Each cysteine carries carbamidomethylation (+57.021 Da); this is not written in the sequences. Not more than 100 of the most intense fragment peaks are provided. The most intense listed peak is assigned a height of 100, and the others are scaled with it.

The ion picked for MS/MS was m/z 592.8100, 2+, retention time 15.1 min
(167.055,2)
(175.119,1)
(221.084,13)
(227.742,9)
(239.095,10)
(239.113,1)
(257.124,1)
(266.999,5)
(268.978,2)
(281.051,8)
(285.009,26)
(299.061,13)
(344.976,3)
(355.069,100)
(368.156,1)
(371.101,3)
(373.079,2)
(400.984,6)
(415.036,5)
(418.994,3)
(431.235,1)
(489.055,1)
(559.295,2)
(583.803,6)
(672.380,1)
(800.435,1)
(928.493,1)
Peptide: QQQQLQQQR
Match confidence: probable, 90%
Modified residues: none | Theoretical neutral mass: 1183.6058 Da | Mass error: -0.3 ppm | Bonds covered: 6 of 8 | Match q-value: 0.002
Fragment matches:
  175.119 y1
  239.113 b2-H2O
  257.124 b2
  368.156 b3-NH3
  431.235 y3
  559.295 y4
  583.803 parent-H2O 2+
  672.380 y5
  800.435 y6
  928.493 y7

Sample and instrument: Protease: trypsin. How were the ions fragmented? By HCD.